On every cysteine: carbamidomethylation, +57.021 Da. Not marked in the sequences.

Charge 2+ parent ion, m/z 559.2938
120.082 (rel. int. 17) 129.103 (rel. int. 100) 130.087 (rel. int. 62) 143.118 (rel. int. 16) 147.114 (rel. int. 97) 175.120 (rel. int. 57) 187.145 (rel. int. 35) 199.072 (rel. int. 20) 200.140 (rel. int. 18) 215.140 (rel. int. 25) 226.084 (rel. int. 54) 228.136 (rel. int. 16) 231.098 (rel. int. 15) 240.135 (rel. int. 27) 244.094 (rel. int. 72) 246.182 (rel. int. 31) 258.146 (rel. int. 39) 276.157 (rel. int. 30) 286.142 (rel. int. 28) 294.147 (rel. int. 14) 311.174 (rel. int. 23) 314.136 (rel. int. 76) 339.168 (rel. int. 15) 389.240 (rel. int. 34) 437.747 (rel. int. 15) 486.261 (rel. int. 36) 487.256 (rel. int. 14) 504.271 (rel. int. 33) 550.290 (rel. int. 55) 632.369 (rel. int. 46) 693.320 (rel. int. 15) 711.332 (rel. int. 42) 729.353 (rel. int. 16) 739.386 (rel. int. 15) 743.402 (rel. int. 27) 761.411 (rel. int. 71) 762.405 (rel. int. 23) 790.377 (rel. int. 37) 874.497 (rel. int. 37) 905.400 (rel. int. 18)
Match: ENIEKDIEK
How sure: 99%
Modifications: none
Elemental formula: C47H80N12O19
Theoretical neutral mass: 1116.5663 Da
Precursor error: +6.1 ppm
Backbone bonds with an ion: 7 of 8
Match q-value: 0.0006
Observed mass: 1116.573 Da
Residues whose order the peaks leave open: E1-N2
Marked peaks:
129.103	y1-H2O
147.114	y1
244.094	b2
761.411	y6
130.087	y1-NH3
550.290	prec-H2O(2+)
226.084	b2-H2O
632.369	y5
711.332	b6-H2O
258.146	y2-H2O
874.497	y7
486.261	y4-H2O
389.240	y3
504.271	y4
276.157	y2
743.402	y6-H2O
200.140	internal-NI-CO
228.136	internal-NI
729.353	b6
339.168	b3-H2O
437.747	y7(2+)

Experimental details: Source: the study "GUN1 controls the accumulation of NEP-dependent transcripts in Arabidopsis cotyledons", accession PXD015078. Sample species: Arabidopsis thaliana. Sample conditions: strain: Col-0; genotype: wild type; material: seedlings (cotyledons); treatment: lincomycin; time: 6 days after sowing; extract: soluble protein fraction. Protein digestion was performed with trypsin. These spectra were measured on Q Exactive.